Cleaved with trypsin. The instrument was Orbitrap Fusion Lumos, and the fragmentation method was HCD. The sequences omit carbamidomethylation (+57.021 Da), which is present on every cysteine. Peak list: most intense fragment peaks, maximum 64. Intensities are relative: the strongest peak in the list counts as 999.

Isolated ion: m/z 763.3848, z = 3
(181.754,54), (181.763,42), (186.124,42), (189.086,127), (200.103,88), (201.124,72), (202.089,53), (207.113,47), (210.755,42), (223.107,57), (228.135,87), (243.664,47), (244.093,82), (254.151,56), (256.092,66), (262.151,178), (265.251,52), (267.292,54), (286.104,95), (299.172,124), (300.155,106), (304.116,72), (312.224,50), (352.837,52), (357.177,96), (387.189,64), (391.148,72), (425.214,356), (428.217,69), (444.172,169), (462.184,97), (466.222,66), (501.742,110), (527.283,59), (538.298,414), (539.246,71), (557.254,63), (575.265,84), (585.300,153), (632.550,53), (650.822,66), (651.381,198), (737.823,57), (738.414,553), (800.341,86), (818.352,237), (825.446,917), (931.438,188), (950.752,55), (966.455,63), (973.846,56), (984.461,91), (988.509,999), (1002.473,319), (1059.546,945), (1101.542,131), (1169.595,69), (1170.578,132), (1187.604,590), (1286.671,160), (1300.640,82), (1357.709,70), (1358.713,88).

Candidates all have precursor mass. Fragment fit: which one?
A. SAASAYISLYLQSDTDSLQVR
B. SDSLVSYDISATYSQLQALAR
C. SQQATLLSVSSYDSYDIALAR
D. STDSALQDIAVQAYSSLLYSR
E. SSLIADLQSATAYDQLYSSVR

Option D, STDSALQDIAVQAYSSLLYSR.

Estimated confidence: almost certain
Peak annotations: 262.151 = y2+ | 425.214 = y3+ | 538.298 = y4+ | 651.381 = y5+ | 738.414 = y6+ | 825.446 = y7+ | 988.509 = y8+ | 1059.546 = y9+ | 1187.604 = y10+ | 1286.671 = y11+ | 1357.709 = y12+ | 189.086 = b2+ | 304.116 = b3+ | 391.148 = b4+ | 462.184 = b5+ | 575.265 = b6+ | 818.352 = b8+ | 931.438 = b9+ | 1002.473 = b10+ | 1101.542 = b11+ | 1300.640 = b13+ | 1169.595 = y10-H2O+ | 1170.578 = y10-NH3+ | 585.300 = y10-H2O++ | 286.104 = b3-H2O+ | 444.172 = b5-H2O+ | 557.254 = b6-H2O+ | 800.341 = b8-H2O+ | 984.461 = b10-H2O+ | 200.103 = int QA | 201.124 = int SL | 228.135 = int VQ | 244.093 = int QD | 299.172 = int AVQ | 300.155 = int DIA | 357.177 = int LQD | 387.189 = int DSAL | 428.217 = int ALQD | 1358.713 = y12+ iso1